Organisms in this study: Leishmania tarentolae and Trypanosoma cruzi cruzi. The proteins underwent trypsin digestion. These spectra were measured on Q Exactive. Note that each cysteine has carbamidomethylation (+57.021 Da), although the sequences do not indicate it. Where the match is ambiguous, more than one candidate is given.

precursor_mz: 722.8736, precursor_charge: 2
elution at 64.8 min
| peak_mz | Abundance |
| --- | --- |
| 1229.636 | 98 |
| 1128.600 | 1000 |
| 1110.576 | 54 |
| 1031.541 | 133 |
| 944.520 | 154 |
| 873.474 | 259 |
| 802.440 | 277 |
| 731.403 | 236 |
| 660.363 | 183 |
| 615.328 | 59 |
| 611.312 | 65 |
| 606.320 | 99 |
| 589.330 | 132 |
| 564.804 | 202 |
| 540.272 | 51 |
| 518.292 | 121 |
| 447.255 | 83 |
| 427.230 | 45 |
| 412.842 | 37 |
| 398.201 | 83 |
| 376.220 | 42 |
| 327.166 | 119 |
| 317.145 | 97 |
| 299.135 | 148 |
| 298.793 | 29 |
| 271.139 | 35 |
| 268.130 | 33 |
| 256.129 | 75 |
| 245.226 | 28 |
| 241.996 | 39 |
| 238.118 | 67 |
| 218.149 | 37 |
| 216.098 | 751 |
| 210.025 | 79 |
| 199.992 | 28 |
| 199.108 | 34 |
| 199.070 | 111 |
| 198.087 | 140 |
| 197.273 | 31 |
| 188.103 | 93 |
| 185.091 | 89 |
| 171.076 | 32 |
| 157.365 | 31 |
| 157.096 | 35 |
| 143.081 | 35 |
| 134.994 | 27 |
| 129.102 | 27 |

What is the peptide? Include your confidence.
NTTPSAAAAAAAAGTAK
Estimated probability: 99%

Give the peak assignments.
ion	m/z
y2 +AK	218.15
y4 +GT	376.22
y5 +A	447.26
y6 +A	518.29
y7 +A	589.33
y8 +A	660.36
y9 +A	731.40
y10 +A	802.44
y11 +A	873.47
y12 +A	944.52
y13 +S	1031.54
y14 +P	1128.60
y14++	564.80
y15 +T	1229.64
y15++	615.33
b2 +NT	216.10
b3 +T	317.15
y1-H2O	129.10
y15-H2O++	606.32
b2-H2O	198.09
b2-NH3	199.07
b3-H2O	299.14
a2	188.10
AA internal	143.08
PS-CO internal	157.10
PS internal	185.09
TP internal	199.11
PSA-H2O internal	238.12
PSA internal	256.13
AAAG internal	271.14
PSAA internal	327.17
PSAAA internal	398.20

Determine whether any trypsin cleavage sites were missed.
None present.

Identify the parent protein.
AMP-dependent synthetase/ligase domain-containing protein (C3747_41g67, A0A2V2X0Y5, Trypanosoma cruzi), residues 20 to 36.

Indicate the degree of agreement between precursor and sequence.
The calculated m/z is 722.8732, so the error is +0.6 ppm.

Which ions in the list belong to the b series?
b2 and b3.